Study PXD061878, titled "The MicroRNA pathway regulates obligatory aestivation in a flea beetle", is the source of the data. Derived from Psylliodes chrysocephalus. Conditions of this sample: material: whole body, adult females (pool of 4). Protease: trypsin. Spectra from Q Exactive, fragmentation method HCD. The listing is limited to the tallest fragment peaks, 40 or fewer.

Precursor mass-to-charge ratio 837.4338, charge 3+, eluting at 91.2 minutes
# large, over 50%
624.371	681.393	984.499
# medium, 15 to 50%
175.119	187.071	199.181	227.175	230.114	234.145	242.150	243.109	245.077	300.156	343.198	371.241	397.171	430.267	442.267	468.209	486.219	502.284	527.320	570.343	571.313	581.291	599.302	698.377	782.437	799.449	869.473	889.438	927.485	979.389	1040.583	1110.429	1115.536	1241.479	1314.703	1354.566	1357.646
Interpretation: EGLDAIVTQLLNQMDSTGPPPVSK
Confidence: 99%
Modifications: none
Chemical formula: C108H180N28O38S
Calculated monoisotopic mass: 2509.2734 Da
Mass error: +2.5 ppm
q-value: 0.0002
Source protein: RING-type E3 ubiquitin transferase (PSYICH_LOCUS11948, A0A9P0GFV9)
Precursor neutral mass: 2509.280 Da
Fragment annotation:
187.071  b2
199.181  int(LL-CO)
227.175  int(LL)
230.114  int(TQ)
234.145  y2
242.150  int(QL)
243.109  int(NQ)
300.156  b3
343.198  int(TQL)
397.171  b4-H2O
430.267  y4
442.267  int(IVTQ)
468.209  b5-H2O
486.219  b5
527.320  y5
571.313  a6
581.291  b6-H2O
599.302  b6
624.371  y6
681.393  y7
698.377  b7
782.437  y8
869.473  y9
927.485  b9
984.499  y10
1115.536  y11
1357.646  y13